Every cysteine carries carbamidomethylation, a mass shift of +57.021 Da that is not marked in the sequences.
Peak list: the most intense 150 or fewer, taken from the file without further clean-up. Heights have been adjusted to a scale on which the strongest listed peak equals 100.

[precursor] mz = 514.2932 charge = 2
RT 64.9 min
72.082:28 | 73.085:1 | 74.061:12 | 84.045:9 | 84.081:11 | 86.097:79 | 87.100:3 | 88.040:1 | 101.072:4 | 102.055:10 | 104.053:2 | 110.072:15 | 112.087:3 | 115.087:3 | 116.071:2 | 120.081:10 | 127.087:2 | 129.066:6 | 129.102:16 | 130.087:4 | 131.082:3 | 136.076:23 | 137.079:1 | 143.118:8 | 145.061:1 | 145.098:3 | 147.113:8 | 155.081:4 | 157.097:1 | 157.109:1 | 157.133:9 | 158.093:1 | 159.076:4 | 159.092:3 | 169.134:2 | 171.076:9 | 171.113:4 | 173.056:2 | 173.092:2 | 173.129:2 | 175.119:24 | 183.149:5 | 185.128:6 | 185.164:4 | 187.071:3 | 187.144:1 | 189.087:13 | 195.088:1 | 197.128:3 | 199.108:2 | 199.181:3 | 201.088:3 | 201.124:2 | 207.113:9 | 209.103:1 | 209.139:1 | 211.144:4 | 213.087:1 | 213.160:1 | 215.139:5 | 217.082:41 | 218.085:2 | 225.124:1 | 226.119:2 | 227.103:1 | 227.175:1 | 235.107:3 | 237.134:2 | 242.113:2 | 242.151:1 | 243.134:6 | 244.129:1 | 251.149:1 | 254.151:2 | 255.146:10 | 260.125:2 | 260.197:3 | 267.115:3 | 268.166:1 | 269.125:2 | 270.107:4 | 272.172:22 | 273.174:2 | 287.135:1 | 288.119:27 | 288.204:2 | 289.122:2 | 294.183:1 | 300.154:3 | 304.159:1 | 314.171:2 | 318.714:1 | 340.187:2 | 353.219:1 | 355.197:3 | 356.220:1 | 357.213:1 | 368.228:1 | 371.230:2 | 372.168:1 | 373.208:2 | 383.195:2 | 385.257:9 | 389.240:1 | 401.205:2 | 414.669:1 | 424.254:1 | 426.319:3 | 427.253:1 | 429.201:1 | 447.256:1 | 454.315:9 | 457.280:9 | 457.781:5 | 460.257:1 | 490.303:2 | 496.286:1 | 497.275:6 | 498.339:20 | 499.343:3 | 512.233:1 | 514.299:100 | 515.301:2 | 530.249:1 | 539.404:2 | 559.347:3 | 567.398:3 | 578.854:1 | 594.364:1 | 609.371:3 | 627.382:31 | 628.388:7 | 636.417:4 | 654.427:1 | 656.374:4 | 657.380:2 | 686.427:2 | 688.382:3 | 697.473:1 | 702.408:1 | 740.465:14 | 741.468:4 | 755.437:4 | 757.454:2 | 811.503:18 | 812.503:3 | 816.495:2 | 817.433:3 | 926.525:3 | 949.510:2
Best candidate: TDALELLPR (prob. 0.99)
Modified residues: none; Monoisotopic mass: 1026.5710 Da; Backbone bonds with an ion: 8 of 8; Measured neutral mass: 1026.572 Da; Order taken from the database: none
Ion assignments: 74.061 is a(1); 84.045 is imm(E-H2O); 86.097 is imm(L/I); 87.100 is imm(L/I) 13C; 88.040 is imm(D); 102.055 is imm(E); 112.087 is imm(R-NH3); 157.109 is y(1)-H2O; 157.133 is int(AL-CO); 158.093 is y(1)-NH3; 159.076 is int(DA-CO); 175.119 is y(1); 183.149 is int(LP-CO); 185.128 is int(AL); 187.071 is int(DA); 189.087 is a(2); 199.181 is int(LL-CO); 211.144 is int(LP); 215.139 is int(LE-CO); 217.082 is b(2); 218.085 is b(2) 13C; 225.124 is int(LE-H2O); 227.175 is int(LL); 243.134 is int(LE); 255.146 is y(2)-NH3; 260.125 is a(3); 270.107 is b(3)-H2O; 272.172 is y(2); 273.174 is y(2) 13C; 288.119 is b(3); 289.122 is b(3) 13C; 300.154 is int(DAL); 314.171 is int(ALE); 356.220 is int(LEL); 368.228 is y(3)-NH3; 373.208 is a(4); 383.195 is b(4)-H2O; 385.257 is y(3); 401.205 is b(4); 427.253 is int(ALEL); 429.201 is int(DALE); 498.339 is y(4); 499.343 is y(4) 13C; 512.233 is b(5)-H2O; 530.249 is b(5); 609.371 is y(5)-H2O; 627.382 is y(5); 628.388 is y(5) 13C; 740.465 is y(6); 741.468 is y(6) 13C; 811.503 is y(7); 812.503 is y(7) 13C; 926.525 is y(8)

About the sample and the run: The biological material was derived from Myxococcus xanthus DK 1622. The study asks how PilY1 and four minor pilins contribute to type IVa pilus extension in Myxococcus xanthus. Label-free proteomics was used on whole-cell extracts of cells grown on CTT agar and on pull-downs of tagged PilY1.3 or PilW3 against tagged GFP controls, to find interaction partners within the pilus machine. Conditions of this sample: strain: DK1622 derivative. Proteins were subjected to digestion with trypsin. Analysis was carried out on Q Exactive.